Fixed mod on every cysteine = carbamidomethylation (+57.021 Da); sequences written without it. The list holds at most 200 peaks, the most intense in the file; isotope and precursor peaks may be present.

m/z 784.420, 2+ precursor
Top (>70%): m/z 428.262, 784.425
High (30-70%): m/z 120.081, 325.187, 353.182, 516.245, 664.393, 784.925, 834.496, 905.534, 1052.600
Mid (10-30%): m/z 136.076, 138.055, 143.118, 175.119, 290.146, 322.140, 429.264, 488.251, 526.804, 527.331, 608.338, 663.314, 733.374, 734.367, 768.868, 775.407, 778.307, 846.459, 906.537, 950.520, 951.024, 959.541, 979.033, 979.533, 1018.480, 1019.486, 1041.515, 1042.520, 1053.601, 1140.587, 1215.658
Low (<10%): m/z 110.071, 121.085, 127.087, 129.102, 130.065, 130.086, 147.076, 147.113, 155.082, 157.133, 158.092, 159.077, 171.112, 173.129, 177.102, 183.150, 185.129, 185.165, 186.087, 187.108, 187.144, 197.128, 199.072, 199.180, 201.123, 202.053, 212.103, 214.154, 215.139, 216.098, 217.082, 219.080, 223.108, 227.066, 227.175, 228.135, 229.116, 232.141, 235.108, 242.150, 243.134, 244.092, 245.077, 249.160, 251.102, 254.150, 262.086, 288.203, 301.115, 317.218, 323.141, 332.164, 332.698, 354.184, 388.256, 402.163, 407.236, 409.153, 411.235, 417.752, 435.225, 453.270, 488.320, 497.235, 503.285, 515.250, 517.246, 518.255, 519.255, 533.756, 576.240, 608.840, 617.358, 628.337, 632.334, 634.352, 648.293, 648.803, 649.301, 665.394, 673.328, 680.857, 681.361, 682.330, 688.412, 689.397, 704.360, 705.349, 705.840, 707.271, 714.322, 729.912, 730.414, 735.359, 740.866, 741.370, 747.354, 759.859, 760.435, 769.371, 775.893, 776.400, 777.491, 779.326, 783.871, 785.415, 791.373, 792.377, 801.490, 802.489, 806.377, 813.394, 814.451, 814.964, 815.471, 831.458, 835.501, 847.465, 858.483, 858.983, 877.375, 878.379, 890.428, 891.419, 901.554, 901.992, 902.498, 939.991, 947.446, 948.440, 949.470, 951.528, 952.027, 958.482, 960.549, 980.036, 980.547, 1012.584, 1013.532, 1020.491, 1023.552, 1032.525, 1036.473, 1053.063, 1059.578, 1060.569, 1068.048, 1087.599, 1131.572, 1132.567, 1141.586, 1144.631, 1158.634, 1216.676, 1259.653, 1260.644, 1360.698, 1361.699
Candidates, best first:
1. (-17.03)-QAGLYFAGIHVPVGR - 0.99
Modified residues: cyclisation to pyroglutamate on the N-terminus
Molecular formula: C74H110N20O18
Monoisotopic mass: 1566.8307 Da
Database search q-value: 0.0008
Observed mass: 1566.825 Da
Explained peaks: 110.071 imm(H), 120.081 imm(F), 121.085 imm(F) iso1, 136.076 imm(Y), 143.118 GL-CO internal, 155.082 a2+, 158.092 y1-NH3+, 171.112 GL internal, 175.119 y1+, 197.128 VP internal, 212.103 a3+, 232.141 y2+, 242.150 AGL internal, 254.150 PVG internal, 325.187 a4+, 353.182 b4+, 354.184 b4+ iso1, 411.235 y4-NH3+, 417.752 y8++, 428.262 y4+, 429.264 y4+ iso1, 453.270 y9++, 488.251 a5+, 516.245 b5+, 517.246 b5+ iso1, 526.804 y10++, 527.331 y5+, 608.338 y11++, 608.840 y11++ iso1, 663.314 b6+, 664.393 y6+, 665.394 y6+ iso1, 784.425 parent++, 784.925 parent++ iso1, 791.373 b8+, 792.377 b8+ iso1, 834.496 y8+, 835.501 y8+ iso1, 905.534 y9+, 906.537 y9+ iso1, 1041.515 b10+, 1042.520 b10+ iso1, 1052.600 y10+, 1053.601 y10+ iso1, 1140.587 b11+, 1141.586 b11+ iso1, 1215.658 y11+

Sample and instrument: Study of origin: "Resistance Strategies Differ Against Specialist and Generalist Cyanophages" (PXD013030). Experimental condition: organism: Synechococcus; treatment: cyanophage infection. The proteins underwent trypsin digestion. The fragmentation method was HCD, and the measurements were made on Q Exactive.